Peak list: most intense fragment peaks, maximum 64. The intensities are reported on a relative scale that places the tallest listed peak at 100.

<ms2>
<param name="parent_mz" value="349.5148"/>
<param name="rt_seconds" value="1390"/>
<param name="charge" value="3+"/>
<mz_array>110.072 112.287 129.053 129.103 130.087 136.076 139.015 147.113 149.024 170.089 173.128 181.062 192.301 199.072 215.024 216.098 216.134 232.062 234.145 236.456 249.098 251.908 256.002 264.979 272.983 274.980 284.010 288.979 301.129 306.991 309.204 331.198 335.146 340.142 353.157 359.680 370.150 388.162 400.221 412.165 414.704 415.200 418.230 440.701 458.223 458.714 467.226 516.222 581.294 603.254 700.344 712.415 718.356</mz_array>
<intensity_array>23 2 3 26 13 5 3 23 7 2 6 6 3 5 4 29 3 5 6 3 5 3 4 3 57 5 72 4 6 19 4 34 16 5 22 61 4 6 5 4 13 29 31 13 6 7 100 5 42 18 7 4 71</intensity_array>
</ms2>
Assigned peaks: 147.113 -> y1 +K; 234.145 -> y2 +S; 331.198 -> y3 +P; 418.230 -> y4 +S; 581.294 -> y5 +Y; 718.356 -> y6 +H; 359.680 -> y6++; 467.226 -> y8++ +SQ; 129.103 -> y1-H2O; 130.087 -> y1-NH3; 216.134 -> y2-H2O; 400.221 -> y4-H2O; 700.344 -> y6-H2O; 414.704 -> y7-H2O++; 415.200 -> y7-NH3++; 458.223 -> y8-H2O++; 458.714 -> y8-NH3++; 173.128 -> a2; 216.098 -> int. SQ; 301.129 -> int. HY; 335.146 -> int. SQH-H2O; 353.157 -> int. SQH; 370.150 -> int. HYS-H2O; 388.162 -> int. HYS; 516.222 -> int. SQHY; 110.072 -> imm(H); 136.076 -> imm(Y)
Putative peptide: ISQHYSPSK (99%)
PTMs: none
Precursor mass error: +3.2 ppm
Share of listed intensity explained: 70%
Bonds covered: 7 of 8
Neutral mass: 1045.523 Da
Residues whose order the peaks leave open: S2-Q3

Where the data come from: Organism of origin: Homo sapiens. The technique used to fragment the peptides was HCD.